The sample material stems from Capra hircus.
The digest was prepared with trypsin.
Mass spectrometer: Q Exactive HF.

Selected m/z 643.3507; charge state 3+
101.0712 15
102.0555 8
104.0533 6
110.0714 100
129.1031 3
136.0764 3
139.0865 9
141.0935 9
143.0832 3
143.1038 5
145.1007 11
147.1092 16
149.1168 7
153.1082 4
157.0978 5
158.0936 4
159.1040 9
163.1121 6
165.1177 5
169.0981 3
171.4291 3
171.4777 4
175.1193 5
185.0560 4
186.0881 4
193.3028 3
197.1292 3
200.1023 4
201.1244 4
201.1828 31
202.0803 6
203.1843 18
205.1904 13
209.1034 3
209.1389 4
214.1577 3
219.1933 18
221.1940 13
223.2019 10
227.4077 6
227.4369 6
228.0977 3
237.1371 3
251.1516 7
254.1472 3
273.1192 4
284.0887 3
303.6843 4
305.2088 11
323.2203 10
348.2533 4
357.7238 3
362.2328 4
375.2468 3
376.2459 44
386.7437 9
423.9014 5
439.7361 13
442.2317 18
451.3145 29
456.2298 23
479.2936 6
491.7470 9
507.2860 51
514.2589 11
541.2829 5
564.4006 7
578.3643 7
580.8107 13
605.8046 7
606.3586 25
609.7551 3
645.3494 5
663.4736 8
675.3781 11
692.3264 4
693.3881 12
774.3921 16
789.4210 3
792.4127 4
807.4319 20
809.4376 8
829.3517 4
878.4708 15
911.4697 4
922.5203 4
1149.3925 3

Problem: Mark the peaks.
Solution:
  451.3145 y1 +K[iTRAQ8plex]
  809.4376 y4 +DNE
  922.5203 y5 +L
  376.2459 b1 +[iTRAQ8plex]-A
  507.2860 b2 +M
  606.3586 b3 +V
  693.3881 b4 +S
  807.4319 b5 +N
  878.4708 b6 +A
  792.4127 y4-NH3
  675.3781 b4-H2O
  789.4210 b5-H2O
  348.2533 a1
  479.2936 a2
  578.3643 a3
  273.1192 internal-SNA
  101.0712 imm(Q)
  102.0555 imm(E)
  104.0533 imm(M)

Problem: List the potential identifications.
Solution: [iTRAQ8plex]-AMVSNAQLDNEK[iTRAQ8plex] [high, 99%]

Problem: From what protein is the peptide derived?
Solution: Leucine-rich repeat flightless-interacting protein 1 (A0A8C2RDZ5), residues 317 to 328; the same sequence is also encoded elsewhere (other genes: 11).

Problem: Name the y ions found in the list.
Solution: y1, y4 and y5.